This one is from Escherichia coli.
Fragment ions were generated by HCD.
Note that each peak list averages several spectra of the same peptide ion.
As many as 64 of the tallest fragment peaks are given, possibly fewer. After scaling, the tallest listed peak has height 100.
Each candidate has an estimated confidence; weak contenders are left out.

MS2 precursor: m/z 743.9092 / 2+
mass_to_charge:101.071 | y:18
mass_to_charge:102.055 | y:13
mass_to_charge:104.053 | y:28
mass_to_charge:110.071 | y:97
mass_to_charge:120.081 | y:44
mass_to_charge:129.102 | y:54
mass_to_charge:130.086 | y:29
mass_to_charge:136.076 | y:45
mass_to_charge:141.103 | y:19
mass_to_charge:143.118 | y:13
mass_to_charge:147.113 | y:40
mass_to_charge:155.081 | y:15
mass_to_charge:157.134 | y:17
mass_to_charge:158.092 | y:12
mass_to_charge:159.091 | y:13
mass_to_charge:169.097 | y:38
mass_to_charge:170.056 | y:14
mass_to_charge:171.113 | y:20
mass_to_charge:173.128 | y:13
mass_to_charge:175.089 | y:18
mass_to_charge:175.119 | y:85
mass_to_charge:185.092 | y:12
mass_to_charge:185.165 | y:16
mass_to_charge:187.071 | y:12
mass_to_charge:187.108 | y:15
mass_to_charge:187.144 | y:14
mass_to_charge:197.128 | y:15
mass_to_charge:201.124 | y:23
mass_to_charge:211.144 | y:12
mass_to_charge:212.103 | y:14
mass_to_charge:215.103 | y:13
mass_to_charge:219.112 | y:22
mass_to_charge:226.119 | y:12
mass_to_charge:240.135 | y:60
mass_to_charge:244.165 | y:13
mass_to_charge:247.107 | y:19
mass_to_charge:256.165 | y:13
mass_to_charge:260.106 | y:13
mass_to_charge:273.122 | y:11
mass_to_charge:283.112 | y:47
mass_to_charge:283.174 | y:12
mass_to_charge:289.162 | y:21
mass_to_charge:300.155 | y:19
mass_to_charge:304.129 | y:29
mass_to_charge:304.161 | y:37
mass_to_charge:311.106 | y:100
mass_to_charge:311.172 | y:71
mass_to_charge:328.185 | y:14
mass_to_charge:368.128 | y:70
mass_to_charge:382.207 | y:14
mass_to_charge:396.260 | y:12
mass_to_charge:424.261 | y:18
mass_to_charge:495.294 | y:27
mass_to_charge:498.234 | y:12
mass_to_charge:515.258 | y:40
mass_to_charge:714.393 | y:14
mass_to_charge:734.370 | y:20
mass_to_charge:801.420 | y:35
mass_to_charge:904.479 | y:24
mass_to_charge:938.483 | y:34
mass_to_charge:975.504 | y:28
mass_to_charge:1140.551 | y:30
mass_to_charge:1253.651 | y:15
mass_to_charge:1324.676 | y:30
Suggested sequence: VDLALAGITITDER
Probability correct: 0.90
Modifications: none
Chemical formula: C64H111N17O23
Intensity explained: 15%
From protein: Glutamine-binding periplasmic protein (glnH, P0AEQ3)
Residues: 84-97
Taxon: Escherichia coli
Fragment annotation:
mass_to_charge:101.071 | y:18 | assignment:none
mass_to_charge:102.055 | y:13 | assignment:Imm-E
mass_to_charge:104.053 | y:28 | assignment:none
mass_to_charge:110.071 | y:97 | assignment:none
mass_to_charge:120.081 | y:44 | assignment:none
mass_to_charge:129.102 | y:54 | assignment:none
mass_to_charge:130.086 | y:29 | assignment:none
mass_to_charge:136.076 | y:45 | assignment:none
mass_to_charge:141.103 | y:19 | assignment:none
mass_to_charge:143.118 | y:13 | assignment:none
mass_to_charge:147.113 | y:40 | assignment:none
mass_to_charge:155.081 | y:15 | assignment:none
mass_to_charge:157.134 | y:17 | assignment:none
mass_to_charge:158.092 | y:12 | assignment:y1-NH3
mass_to_charge:159.091 | y:13 | assignment:none
mass_to_charge:169.097 | y:38 | assignment:none
mass_to_charge:170.056 | y:14 | assignment:none
mass_to_charge:171.113 | y:20 | assignment:none
mass_to_charge:173.128 | y:13 | assignment:none
mass_to_charge:175.089 | y:18 | assignment:none
mass_to_charge:175.119 | y:85 | assignment:y1
mass_to_charge:185.092 | y:12 | assignment:none
mass_to_charge:185.165 | y:16 | assignment:none
mass_to_charge:187.071 | y:12 | assignment:none
mass_to_charge:187.108 | y:15 | assignment:a2
mass_to_charge:187.144 | y:14 | assignment:none
mass_to_charge:197.128 | y:15 | assignment:none
mass_to_charge:201.124 | y:23 | assignment:none
mass_to_charge:211.144 | y:12 | assignment:none
mass_to_charge:212.103 | y:14 | assignment:none
mass_to_charge:215.103 | y:13 | assignment:b2
mass_to_charge:219.112 | y:22 | assignment:none
mass_to_charge:226.119 | y:12 | assignment:none
mass_to_charge:240.135 | y:60 | assignment:none
mass_to_charge:244.165 | y:13 | assignment:none
mass_to_charge:247.107 | y:19 | assignment:none
mass_to_charge:256.165 | y:13 | assignment:none
mass_to_charge:260.106 | y:13 | assignment:none
mass_to_charge:273.122 | y:11 | assignment:none
mass_to_charge:283.112 | y:47 | assignment:none
mass_to_charge:283.174 | y:12 | assignment:none
mass_to_charge:289.162 | y:21 | assignment:none
mass_to_charge:300.155 | y:19 | assignment:none
mass_to_charge:304.129 | y:29 | assignment:none
mass_to_charge:304.161 | y:37 | assignment:y2
mass_to_charge:311.106 | y:100 | assignment:none
mass_to_charge:311.172 | y:71 | assignment:none
mass_to_charge:328.185 | y:14 | assignment:b3
mass_to_charge:368.128 | y:70 | assignment:none
mass_to_charge:382.207 | y:14 | assignment:none
mass_to_charge:396.260 | y:12 | assignment:none
mass_to_charge:424.261 | y:18 | assignment:none
mass_to_charge:495.294 | y:27 | assignment:none
mass_to_charge:498.234 | y:12 | assignment:none
mass_to_charge:515.258 | y:40 | assignment:none
mass_to_charge:714.393 | y:14 | assignment:none
mass_to_charge:734.370 | y:20 | assignment:y6
mass_to_charge:801.420 | y:35 | assignment:none
mass_to_charge:904.479 | y:24 | assignment:y8
mass_to_charge:938.483 | y:34 | assignment:none
mass_to_charge:975.504 | y:28 | assignment:y9
mass_to_charge:1140.551 | y:30 | assignment:none
mass_to_charge:1253.651 | y:15 | assignment:none
mass_to_charge:1324.676 | y:30 | assignment:none